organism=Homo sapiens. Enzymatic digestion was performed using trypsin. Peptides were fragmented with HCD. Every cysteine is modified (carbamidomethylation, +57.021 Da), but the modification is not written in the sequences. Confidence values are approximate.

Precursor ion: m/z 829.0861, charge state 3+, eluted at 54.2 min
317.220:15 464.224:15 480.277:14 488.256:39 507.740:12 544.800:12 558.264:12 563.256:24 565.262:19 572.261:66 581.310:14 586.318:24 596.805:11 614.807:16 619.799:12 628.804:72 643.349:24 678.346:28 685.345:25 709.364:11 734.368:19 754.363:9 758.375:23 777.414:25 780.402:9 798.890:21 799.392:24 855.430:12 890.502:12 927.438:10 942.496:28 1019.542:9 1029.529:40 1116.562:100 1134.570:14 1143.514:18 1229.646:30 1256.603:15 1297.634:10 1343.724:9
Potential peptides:
- KSHEVQAM[Oxidation]SELISSIADYYGIK (prob. 0.99)
Elemental formula: C109H173N27O37S; Calculated monoisotopic mass: 2484.2206 Da; Error: +6.4 ppm; Intensity explained: 64%; Protein's organism: Homo sapiens; Measured neutral mass: 2484.236 Da
Peak annotations:
317.220 15 y3
464.224 15 b8²⁺
480.277 14 unknown
488.256 39 unknown
507.740 12 b9²⁺
544.800 12 unknown
558.264 12 unknown
563.256 24 b10-H2O²⁺
565.262 19 unknown
572.261 66 b10²⁺
581.310 14 b5
586.318 24 unknown
596.805 11 unknown
614.807 16 unknown
619.799 12 b11-H2O²⁺
628.804 72 b11²⁺
643.349 24 y5
678.346 28 unknown
685.345 25 b12²⁺
709.364 11 b6
734.368 19 unknown
754.363 9 unknown
758.375 23 y6
777.414 25 unknown
780.402 9 b7
798.890 21 unknown
799.392 24 unknown
855.430 12 b16-H2O²⁺
890.502 12 unknown
927.438 10 b8
942.496 28 y8
1019.542 9 unknown
1029.529 40 y9
1116.562 100 y10
1134.570 14 unknown
1143.514 18 b10
1229.646 30 y11
1256.603 15 b11
1297.634 10 unknown
1343.724 9 unknown